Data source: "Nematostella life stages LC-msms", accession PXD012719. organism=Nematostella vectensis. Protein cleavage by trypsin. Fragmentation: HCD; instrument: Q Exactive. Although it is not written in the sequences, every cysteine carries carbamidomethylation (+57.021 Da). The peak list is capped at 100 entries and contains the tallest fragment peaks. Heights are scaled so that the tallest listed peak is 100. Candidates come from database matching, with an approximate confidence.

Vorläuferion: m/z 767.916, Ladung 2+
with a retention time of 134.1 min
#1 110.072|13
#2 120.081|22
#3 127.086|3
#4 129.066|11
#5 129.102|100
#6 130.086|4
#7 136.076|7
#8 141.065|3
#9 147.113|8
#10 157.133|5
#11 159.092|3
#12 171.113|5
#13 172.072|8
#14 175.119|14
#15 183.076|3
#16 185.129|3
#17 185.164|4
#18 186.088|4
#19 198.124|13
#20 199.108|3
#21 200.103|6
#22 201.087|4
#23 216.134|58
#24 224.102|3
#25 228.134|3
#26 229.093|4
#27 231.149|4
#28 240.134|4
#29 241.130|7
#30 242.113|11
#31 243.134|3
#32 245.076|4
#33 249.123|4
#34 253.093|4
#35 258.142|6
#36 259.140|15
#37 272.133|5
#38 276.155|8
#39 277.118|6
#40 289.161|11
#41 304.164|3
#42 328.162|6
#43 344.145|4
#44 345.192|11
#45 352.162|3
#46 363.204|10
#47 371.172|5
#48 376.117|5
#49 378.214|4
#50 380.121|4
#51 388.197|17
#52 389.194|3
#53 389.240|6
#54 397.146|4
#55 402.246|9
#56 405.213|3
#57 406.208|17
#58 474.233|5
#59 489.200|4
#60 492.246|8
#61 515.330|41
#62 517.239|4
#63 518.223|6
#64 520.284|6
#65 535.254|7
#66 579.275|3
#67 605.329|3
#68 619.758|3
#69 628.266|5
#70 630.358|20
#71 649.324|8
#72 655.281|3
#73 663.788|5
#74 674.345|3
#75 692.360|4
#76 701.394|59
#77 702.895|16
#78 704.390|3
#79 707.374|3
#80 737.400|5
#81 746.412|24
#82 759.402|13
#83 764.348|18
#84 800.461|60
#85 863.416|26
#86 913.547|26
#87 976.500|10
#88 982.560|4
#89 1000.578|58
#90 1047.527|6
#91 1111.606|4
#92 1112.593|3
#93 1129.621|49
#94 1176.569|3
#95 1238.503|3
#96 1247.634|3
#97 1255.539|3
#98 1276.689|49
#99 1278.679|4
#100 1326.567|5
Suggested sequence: [+43.0058]-SKFESLVADLINR, 85%
Modified residues: carbamylation on the N-terminus | Theoretical neutral mass: 1533.8151 Da | Bond coverage: 12 of 12 | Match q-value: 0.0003 | Organism: Nematostella vectensis | Stretches of unproven order: none
Assigned peaks: [(120.081, "imm(F)"), (171.113, "internal VA"), (175.119, "y1"), (228.134, "internal IN"), (241.130, "b2-H2O"), (242.113, "b2-NH3"), (249.123, "internal FE-CO"), (259.140, "b2"), (272.133, "y2-NH3"), (277.118, "internal FE"), (289.161, "y2"), (378.214, "a3"), (388.197, "b3-H2O"), (402.246, "y3"), (405.213, "internal KFE"), (406.208, "b3"), (492.246, "internal KFES"), (515.330, "y4"), (517.239, "b4-H2O"), (518.223, "b4-NH3"), (535.254, "b4"), (630.358, "y5"), (701.394, "y6"), (702.895, "y12^2"), (759.402, "precursor-NH3^2"), (800.461, "y7"), (913.547, "y8"), (982.560, "y9-H2O"), (1000.578, "y9"), (1111.606, "y10-H2O"), (1112.593, "y10-NH3"), (1129.621, "y10"), (1276.689, "y11")]